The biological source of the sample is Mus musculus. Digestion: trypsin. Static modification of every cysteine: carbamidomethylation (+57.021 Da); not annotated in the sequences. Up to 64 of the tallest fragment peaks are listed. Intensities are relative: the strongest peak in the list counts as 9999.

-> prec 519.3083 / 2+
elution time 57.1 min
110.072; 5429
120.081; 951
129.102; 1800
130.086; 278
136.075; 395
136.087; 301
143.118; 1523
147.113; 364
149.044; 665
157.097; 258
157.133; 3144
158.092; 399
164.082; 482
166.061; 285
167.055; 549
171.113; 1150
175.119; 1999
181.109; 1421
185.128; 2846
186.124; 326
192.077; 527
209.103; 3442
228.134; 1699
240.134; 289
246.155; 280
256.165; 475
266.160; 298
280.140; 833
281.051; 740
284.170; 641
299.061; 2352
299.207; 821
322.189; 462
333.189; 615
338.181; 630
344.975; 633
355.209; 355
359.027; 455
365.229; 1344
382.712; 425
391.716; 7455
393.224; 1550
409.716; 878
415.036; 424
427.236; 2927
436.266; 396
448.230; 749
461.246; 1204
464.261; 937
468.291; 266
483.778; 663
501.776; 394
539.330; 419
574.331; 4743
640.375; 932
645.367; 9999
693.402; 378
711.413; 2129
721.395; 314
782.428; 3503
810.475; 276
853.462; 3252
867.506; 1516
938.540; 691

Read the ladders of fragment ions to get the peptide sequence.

Charge 2+ and m/z 519.3083 put the neutral mass of the precursor at 1036.602 Da.

The y series goes from the C-terminus, and its starting value is water plus a proton (19.018):
y1 147.113: +128.095 = K
y2 284.170: +137.057 = H
y3 355.209: +71.039 = A
y4 468.291: +113.082 = L/I
y5 539.330: +71.039 = A
y6 640.375: +101.045 = T
y7 711.413: +71.038 = A
y8 810.475: +99.062 = V
y9 867.506: +57.031 = G
y10 938.540: +71.034 = A
End of the y ladder to MH+: 99.07 = V

b ladder, starting at 1.007 for a proton, read from the N-terminus:
b2 171.113: +170.106 = tentatively A + V, or G + L/I, order unknown
b3 228.134: +57.021 = G

This spectrum was matched to VAGVATALAHK, which has a computed mass of 1036.603 Da. Note that the steps do not separate L from I.

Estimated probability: 99%
Explained peaks: immonium H (110.072); y1-H2O (129.102); y1-NH3 (130.086); a2 (143.118); y1 (147.113); b2 (171.113); b3 (228.134); int ALA (256.165); y2-H2O (266.160); y2 (284.170); int LAH (322.189); y3-NH3 (338.181); y3 (355.209); int ALAH (393.224); y4 (468.291); y5 (539.330); y6 (640.375); y7-H2O (693.402); y7 (711.413); y8 (810.475); y9 (867.506); y10 (938.540)